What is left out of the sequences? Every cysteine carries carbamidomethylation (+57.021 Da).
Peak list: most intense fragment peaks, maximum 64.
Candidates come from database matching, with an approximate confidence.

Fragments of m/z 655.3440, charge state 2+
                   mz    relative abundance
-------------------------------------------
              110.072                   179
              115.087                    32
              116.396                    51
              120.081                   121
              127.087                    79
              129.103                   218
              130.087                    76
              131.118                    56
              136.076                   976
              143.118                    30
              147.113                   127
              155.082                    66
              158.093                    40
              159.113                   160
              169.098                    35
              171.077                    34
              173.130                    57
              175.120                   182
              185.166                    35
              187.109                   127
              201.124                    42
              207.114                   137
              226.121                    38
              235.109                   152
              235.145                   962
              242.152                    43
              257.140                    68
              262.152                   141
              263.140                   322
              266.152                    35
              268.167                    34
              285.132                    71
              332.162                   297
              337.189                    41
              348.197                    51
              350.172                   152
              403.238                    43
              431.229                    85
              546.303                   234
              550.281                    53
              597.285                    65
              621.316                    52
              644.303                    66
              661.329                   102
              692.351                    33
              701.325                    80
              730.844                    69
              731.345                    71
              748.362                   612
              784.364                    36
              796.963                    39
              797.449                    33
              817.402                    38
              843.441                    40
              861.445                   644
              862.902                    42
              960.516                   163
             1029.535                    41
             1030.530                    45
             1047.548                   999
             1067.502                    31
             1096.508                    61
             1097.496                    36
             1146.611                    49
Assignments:
| m/z | ion |
|---|---|
| 175.120 | y1 |
| 546.303 | y5 |
| 661.329 | y6 |
| 748.362 | y7 |
| 861.445 | y8 |
| 431.229 | y8^2 |
| 960.516 | y9 |
| 1047.548 | y10 |
| 1146.611 | y11 |
| 263.140 | b2 |
| 350.172 | b3 |
| 158.093 | y1-NH3 |
| 644.303 | y6-NH3 |
| 843.441 | y8-H2O |
| 1029.535 | y10-H2O |
| 1030.530 | y10-NH3 |
| 332.162 | b3-H2O |
| 235.145 | a2 |
| 159.113 | VS-CO internal |
| 169.098 | VS-H2O internal |
| 173.130 | IS-CO internal |
| 187.109 | VS internal |
| 201.124 | IS internal |
| 136.076 | imm(Y) |
Suggested sequence: YVSVISDNSGLR
Confidence: very strong
PTMs: none | Elemental formula: C56H92N16O20 | Matched intensity: 70% | Cleavages seen: 8 of 11 | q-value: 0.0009 | From protein: Laminin subunit alpha-3 (LAMA3, Q16787) | Peptide ends: one end was not made by the enzyme

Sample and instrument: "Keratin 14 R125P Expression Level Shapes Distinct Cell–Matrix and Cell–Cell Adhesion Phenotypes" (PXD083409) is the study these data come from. The sample was prepared from Homo sapiens. Conditions of this sample: material: integrin adhesion complexes from keratinocytes; time: 72 h culture; extract: DTBP-crosslinked integrin adhesion complex isolation, in-gel trypsin digestion. Protease for the digest: trypsin. MS used: Q Exactive HF.